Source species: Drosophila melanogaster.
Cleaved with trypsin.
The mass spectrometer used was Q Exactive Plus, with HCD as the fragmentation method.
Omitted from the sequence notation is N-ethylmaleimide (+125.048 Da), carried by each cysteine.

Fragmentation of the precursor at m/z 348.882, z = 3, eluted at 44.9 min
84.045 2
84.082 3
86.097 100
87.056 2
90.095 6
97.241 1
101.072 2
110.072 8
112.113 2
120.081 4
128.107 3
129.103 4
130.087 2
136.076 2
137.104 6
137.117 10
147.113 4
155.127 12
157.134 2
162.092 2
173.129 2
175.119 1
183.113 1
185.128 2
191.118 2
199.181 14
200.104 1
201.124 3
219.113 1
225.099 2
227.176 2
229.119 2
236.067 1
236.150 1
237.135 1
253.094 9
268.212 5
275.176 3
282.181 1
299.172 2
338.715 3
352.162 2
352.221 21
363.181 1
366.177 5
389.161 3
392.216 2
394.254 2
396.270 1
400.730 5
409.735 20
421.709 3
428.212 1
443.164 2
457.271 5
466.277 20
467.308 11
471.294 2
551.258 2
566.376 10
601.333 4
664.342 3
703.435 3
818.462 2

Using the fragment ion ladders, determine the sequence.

The precursor at m/z 348.882 with charge 3+ has a neutral mass of 1043.624 Da.

y ions, from the C-terminus, starting at water plus a proton (19.018):
y1 155.127: +136.109 = K(+8.01)
y2 268.212: +113.085 = L/I
y3 396.270: +128.058 = Q
y4 467.308: +71.038 = A
y5 566.376: +99.068 = V
y6 703.435: +137.059 = H
y7 818.462: +115.027 = D
Delta (MH+ - last y): 226.17 = a mass that would fit L/I + L/I

These singly charged ions give only part of the sequence: [gap 226.17]DHVAQLK(+8). I and L are not distinguished.

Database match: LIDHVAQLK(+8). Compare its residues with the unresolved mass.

LI weighs 226.168, for the gap of 226.17.
Peptide mass: 1043.622 Da (calculated).

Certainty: 99%
Ion assignments:
ion	m/z
immonium Q-NH3	84.045
immonium L/I	86.097
immonium Q	101.072
immonium H	110.072
y1-H2O+	137.117
y1+	155.127
a2+	199.181
int AQ	200.104
int ID-CO	201.124
int DH-CO	225.099
b2+	227.176
int ID	229.119
int HV	237.135
int DH	253.094
y2+	268.212
y5-NH3++	275.176
int VAQ	299.172
int DHV	352.162
y6++	352.221
int IDH	366.177
y3+	396.270
y7-H2O++	400.730
y7++	409.735
y8-H2O++	457.271
y8++	466.277
y4+	467.308
y5+	566.376
y6+	703.435
y7+	818.462